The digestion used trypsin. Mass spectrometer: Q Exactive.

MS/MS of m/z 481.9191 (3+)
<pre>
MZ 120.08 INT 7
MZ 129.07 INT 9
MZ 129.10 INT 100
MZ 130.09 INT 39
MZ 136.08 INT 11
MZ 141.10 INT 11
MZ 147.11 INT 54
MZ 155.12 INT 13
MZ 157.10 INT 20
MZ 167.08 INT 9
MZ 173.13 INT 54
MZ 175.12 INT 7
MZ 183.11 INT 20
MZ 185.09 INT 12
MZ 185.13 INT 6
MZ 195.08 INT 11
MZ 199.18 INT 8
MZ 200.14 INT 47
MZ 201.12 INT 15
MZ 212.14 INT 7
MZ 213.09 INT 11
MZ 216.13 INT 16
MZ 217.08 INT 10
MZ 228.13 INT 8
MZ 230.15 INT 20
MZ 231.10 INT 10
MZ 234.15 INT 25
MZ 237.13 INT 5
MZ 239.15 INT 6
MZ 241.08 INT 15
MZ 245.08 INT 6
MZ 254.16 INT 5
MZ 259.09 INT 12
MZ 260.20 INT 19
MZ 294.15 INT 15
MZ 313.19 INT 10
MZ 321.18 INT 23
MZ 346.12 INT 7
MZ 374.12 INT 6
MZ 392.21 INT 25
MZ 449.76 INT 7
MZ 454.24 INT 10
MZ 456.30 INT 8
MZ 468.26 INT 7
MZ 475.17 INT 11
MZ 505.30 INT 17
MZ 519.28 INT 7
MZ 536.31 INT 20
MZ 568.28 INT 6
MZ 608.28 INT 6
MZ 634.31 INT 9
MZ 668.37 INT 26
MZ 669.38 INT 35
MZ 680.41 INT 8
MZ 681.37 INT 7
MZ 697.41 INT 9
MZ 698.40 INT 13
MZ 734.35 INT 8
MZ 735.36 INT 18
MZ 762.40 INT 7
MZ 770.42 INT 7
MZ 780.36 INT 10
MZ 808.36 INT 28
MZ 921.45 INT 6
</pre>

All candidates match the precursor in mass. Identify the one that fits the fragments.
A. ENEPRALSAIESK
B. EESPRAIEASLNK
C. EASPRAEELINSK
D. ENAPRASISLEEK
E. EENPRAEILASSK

E, peptide EENPRAEILASSK. Number of matched b and y ions: 3 for A, 3 for B, 2 for C, 2 for D and 7 for E.

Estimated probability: 0.99
Peak labels:
  129.10 y1-18
  130.09 y1-17
  147.11 y1
  216.13 y2-18
  231.10 a2
  234.15 y2
  241.08 b2-18
  259.09 b2
  321.18 y3
  392.21 y4
  454.24 internal PRAE
  505.30 y5
  536.31 y10(2+)
  608.28 b5-18
  680.41 internal PRAEIL
  808.36 b7-18
  921.45 b8-18